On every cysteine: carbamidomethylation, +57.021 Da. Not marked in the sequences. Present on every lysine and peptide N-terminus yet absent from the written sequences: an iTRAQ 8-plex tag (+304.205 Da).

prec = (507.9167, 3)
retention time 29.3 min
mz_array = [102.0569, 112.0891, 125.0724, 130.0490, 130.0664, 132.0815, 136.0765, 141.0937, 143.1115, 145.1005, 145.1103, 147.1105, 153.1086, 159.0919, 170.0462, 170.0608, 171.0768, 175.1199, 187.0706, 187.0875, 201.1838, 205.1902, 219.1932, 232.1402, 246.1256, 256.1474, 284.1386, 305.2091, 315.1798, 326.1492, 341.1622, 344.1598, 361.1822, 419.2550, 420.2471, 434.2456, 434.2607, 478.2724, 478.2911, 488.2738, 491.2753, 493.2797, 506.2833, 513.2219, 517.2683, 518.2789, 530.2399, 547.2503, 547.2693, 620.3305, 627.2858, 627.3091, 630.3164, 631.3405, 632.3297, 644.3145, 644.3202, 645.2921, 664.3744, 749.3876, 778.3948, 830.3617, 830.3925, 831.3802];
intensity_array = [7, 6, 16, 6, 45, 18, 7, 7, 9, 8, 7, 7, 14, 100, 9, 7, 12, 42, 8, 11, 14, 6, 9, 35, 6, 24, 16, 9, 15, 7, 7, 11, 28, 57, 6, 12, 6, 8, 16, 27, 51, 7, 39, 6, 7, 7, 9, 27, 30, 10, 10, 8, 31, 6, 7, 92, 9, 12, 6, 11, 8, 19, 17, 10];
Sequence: NSWGEPWGER, probability 99%
Elemental formula: C61[13C]7H96N19[15N]O20
Error: -2.1 ppm
Intensity explained: 48%
Bonds covered: 8 of 9
Organism: Felis catus
Order not fixed by the main ion series: G8-E9
Peak labels: [(175.1199, "y1"), (361.1822, "y3"), (547.2693, "y4"), (644.3145, "y5"), (830.3925, "y7"), (419.2550, "b1"), (506.2833, "b2"), (749.3876, "b4"), (344.1598, "y3-NH3"), (530.2399, "y4-NH3"), (627.2858, "y5-NH3"), (488.2738, "b2-H2O"), (478.2911, "a2"), (664.3744, "a3"), (187.0706, "internal GE"), (284.1386, "internal PW"), (341.1622, "internal PWG"), (159.0919, "Imm-W")]

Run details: Sampled organism(s): Felis catus. Sample details: time: 7 days post-infection. The proteins had been digested by trypsin. Note that the instrument was TripleTOF 5600.